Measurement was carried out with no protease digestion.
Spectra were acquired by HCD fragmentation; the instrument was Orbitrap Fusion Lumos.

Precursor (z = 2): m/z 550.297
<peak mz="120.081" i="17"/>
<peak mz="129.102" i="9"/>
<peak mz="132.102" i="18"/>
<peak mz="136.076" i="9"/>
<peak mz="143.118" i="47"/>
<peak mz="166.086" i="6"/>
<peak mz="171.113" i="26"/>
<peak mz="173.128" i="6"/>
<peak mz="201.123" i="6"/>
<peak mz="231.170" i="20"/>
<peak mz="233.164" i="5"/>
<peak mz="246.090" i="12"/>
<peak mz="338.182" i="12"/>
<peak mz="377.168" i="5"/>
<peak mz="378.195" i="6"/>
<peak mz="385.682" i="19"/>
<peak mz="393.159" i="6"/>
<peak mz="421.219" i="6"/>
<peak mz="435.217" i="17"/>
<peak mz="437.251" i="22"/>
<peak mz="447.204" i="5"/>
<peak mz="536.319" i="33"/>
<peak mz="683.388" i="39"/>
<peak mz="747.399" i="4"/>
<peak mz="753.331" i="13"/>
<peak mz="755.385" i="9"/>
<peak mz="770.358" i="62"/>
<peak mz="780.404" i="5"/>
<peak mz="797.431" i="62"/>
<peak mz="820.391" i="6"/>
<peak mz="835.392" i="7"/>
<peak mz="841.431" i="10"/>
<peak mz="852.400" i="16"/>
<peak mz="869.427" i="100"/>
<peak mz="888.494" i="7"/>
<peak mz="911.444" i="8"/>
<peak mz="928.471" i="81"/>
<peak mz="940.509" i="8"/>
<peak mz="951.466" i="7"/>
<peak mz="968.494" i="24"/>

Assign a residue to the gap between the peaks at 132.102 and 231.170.
With a residue mass of 99.068, valine (V) matches the gap of 99.068.

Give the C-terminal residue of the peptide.
L/I (leucine or isoleucine).

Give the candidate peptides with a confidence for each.
NPSRWEVVL (98%)

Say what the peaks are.
132.102 (y1) | 231.170 (y2) | 377.168 (b6-NH3(2+)) | 385.682 (b6(2+)) | 435.217 (b7(2+)) | 753.331 (b6-NH3) | 755.385 (int PSRWEV) | 770.358 (b6) | 841.431 (a7) | 852.400 (b7-NH3) | 869.427 (b7) | 888.494 (y7) | 951.466 (b8-NH3) | 968.494 (b8)